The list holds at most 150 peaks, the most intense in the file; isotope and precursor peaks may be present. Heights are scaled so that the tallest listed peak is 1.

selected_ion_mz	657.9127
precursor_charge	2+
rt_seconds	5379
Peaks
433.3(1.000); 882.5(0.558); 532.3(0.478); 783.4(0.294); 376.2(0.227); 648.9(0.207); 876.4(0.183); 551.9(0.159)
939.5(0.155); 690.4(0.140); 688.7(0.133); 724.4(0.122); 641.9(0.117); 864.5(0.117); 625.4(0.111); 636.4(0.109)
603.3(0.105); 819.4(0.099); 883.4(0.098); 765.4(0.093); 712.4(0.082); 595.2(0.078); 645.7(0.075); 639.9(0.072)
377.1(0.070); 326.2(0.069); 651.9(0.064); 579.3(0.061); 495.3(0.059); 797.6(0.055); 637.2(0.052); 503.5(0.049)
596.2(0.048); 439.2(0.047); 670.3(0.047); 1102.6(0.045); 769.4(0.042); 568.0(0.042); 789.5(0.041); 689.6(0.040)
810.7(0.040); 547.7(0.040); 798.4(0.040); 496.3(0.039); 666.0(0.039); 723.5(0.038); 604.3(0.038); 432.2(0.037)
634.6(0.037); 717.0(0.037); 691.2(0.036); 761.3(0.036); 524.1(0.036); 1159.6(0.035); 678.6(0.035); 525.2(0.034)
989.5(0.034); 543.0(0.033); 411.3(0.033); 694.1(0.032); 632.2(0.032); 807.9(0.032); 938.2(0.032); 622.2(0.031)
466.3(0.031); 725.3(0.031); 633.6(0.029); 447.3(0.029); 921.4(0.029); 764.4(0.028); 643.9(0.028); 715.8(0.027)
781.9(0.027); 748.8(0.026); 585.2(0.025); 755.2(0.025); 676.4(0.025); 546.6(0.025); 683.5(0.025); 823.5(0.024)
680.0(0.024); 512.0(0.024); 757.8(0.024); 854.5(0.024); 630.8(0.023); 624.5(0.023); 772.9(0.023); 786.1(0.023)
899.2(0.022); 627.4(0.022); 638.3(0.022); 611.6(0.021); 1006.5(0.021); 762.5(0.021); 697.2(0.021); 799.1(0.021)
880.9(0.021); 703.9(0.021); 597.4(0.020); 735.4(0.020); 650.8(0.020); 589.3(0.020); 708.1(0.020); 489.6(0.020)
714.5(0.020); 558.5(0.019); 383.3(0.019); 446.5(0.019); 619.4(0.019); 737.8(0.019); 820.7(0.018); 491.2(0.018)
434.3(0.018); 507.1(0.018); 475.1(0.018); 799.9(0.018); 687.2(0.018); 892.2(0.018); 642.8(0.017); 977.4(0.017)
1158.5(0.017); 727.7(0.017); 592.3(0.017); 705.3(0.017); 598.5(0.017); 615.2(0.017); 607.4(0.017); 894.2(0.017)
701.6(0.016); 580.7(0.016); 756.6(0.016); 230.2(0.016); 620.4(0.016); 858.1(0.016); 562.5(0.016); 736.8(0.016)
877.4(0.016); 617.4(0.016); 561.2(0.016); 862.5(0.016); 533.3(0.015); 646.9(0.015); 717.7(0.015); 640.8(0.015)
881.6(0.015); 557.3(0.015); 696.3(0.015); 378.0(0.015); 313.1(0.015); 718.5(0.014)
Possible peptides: {"LVLLGESAVGK[+229.1629]": "near certain, 99%"}
Chemical formula: C57[13C]4H108N13[15N]O17
Theoretical neutral mass: 1313.8121 Da
Precursor error: -1.0 ppm
Backbone bonds with an ion: 9 of 10
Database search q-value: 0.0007
Fragment assignments: 433.3 is y(2), 882.5 is b(9), 532.3 is y(3), 783.4 is b(8), 376.2 is y(1), 648.9 is parent-H2O^2, 876.4 is y(7), 551.9 is y(9)^2, 939.5 is b(10), 690.4 is y(5), 864.5 is b(9)-H2O, 625.4 is b(6), 603.3 is y(4), 819.4 is y(6), 883.4 is b(9) 13C, 765.4 is b(8)-H2O, 712.4 is b(7), 377.1 is y(1) 13C, 326.2 is b(3), 1102.6 is y(9), 496.3 is b(5), 604.3 is y(4) 13C, 691.2 is y(5) 13C, 989.5 is y(8), 411.3 is a(4), 921.4 is b(10)-H2O, 434.3 is y(2) 13C, 877.4 is y(7) 13C, 533.3 is y(3) 13C

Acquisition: The biological material was derived from Homo sapiens. Protease used: trypsin. Fragmentation by CID; spectra measured on Orbitrap Fusion. Fragment masses are of low resolution, good to about 0.5 m/z.